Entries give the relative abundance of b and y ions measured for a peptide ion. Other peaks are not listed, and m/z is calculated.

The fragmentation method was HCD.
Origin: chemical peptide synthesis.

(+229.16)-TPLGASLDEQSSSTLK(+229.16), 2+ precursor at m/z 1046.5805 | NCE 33
-----
331.218 / 1.00 (b1)
376.276 / 0.53 (y1)
489.360 / 0.19 (y2)
541.355 / 0.19 (b3)
590.407 / 0.17 (y3)
598.376 / 0.14 (b4)
669.413 / 0.19 (b5)
677.440 / 0.19 (y4)
756.445 / 0.15 (b6)
764.472 / 0.20 (y5)
851.504 / 0.31 (y6)
869.529 / 0.09 (b7)
881.475 / 0.28 (y15++)
979.562 / 0.19 (y7)
984.556 / 0.31 (b8)
1108.605 / 0.39 (y8)
1113.599 / 0.11 (b9)
1223.632 / 0.25 (y9)
1241.657 / 0.07 (b10)
1328.690 / 0.04 (b11)
1336.716 / 0.11 (y10)
1415.722 / 0.02 (b12)
1423.748 / 0.18 (y11)
1494.785 / 0.09 (y12)
1551.806 / 0.15 (y13)
1603.801 / 0.04 (b14)
1664.890 / 0.03 (y14)
1761.943 / 0.33 (y15)
-----

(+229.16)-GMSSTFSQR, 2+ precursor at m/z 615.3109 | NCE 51
-----
175.119 / 1.00 (y1)
287.192 / 0.57 (b1)
303.178 / 0.08 (y2)
418.232 / 0.44 (b2)
505.264 / 0.54 (b3)
537.278 / 0.05 (y4)
592.296 / 0.61 (b4)
693.344 / 0.28 (b5)
725.358 / 0.03 (y6)
840.412 / 0.03 (b6)
-----

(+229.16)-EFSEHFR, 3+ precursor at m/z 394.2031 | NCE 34
-----
175.119 / 0.48 (y1)
230.127 / 0.48 (y3++)
322.187 / 0.96 (y2)
359.213 / 1.00 (b1)
459.246 / 0.60 (y3)
506.281 / 0.52 (b2)
588.289 / 0.16 (y4)
593.313 / 0.29 (b3)
675.321 / 0.16 (y5)
722.356 / 0.21 (b4)
-----

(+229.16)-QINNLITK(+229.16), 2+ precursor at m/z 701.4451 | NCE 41
-----
358.229 / 1.00 (b1)
376.276 / 0.37 (y1)
471.313 / 0.27 (b2)
477.323 / 0.55 (y2)
585.356 / 0.25 (b3)
590.407 / 0.31 (y3)
699.399 / 0.59 (b4)
703.492 / 0.13 (y4)
812.483 / 0.39 (b5)
817.534 / 0.10 (y5)
925.567 / 0.15 (b6)
931.577 / 0.14 (y6)
1026.615 / 0.05 (b7)
1044.661 / 0.10 (y7)
-----

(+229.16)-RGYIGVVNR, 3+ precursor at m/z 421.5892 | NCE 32
-----
175.119 / 0.36 (y1)
193.639 / 0.06 (b1++)
222.150 / 0.08 (b2++)
289.162 / 0.09 (y2)
303.682 / 0.08 (b3++)
360.224 / 0.04 (b4++)
388.230 / 0.34 (y3)
388.734 / 0.32 (b5++)
438.269 / 0.49 (b6++)
487.299 / 0.18 (y4)
487.803 / 0.19 (b7++)
544.320 / 1.00 (y5)
544.824 / 0.21 (b8++)
606.356 / 0.05 (b3)
657.404 / 0.10 (y6)
719.440 / 0.03 (b4)
776.462 / 0.15 (b5)
820.468 / 0.06 (y7)
875.530 / 0.17 (b6)
877.489 / 0.11 (y8)
974.598 / 0.03 (b7)
-----